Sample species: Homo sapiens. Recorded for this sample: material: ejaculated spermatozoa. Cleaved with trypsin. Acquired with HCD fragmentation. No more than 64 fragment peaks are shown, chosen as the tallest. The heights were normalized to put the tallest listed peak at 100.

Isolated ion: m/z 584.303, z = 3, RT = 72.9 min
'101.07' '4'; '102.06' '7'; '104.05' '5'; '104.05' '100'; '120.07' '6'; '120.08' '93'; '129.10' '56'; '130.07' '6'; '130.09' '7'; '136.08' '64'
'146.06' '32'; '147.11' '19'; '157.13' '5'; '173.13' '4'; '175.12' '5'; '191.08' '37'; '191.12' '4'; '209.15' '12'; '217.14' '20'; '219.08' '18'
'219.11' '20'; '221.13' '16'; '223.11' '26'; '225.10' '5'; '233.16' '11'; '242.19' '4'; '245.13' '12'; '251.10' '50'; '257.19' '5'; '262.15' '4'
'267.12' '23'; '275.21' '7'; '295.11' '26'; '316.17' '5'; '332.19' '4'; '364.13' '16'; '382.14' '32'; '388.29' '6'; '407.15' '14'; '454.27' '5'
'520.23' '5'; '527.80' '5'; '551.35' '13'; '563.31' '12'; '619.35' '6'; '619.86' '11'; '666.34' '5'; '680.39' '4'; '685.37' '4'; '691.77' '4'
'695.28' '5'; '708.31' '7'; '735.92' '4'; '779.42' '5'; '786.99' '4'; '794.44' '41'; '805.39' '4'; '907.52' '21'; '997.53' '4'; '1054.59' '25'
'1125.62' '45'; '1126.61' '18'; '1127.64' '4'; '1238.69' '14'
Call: MSYMIAFINEYLKK
Reliability: almost certain, 99%
Theoretical neutral mass: 1749.8834 Da
Matched intensity: 83%
Protein match: Dynein axonemal heavy chain 8 (DNAH8, Q96JB1)
Protein positions: 1095-1108
Protein's organism: Homo sapiens
Peak assignments:
102.06  immonium E
104.05  immonium M
120.08  immonium F
129.10  y1-H2O+
130.09  y1-NH3+
136.08  immonium Y
147.11  y1+
191.08  a2+
191.12  int(AF-CO)
217.14  int(MI-CO)
219.08  b2+
219.11  int(AF)
223.11  int(SY-CO)
242.19  int(LK)
245.13  int(MI)
251.10  int(SY)
257.19  y2-H2O+
267.12  int(YM-CO)
275.21  y2+
295.11  int(YM)
316.17  int(MIA)
332.19  y5-NH3++
364.13  b3-H2O+
382.14  b3+
388.29  y3+
407.15  int(NEY)
454.27  y7++
520.23  int(INEY)
527.80  y8++
551.35  y4+
563.31  y9++
619.86  y10++
680.39  y5+
685.37  y11++
794.44  y6+
907.52  y7+
1054.59  y8+
1125.62  y9+
1238.69  y10+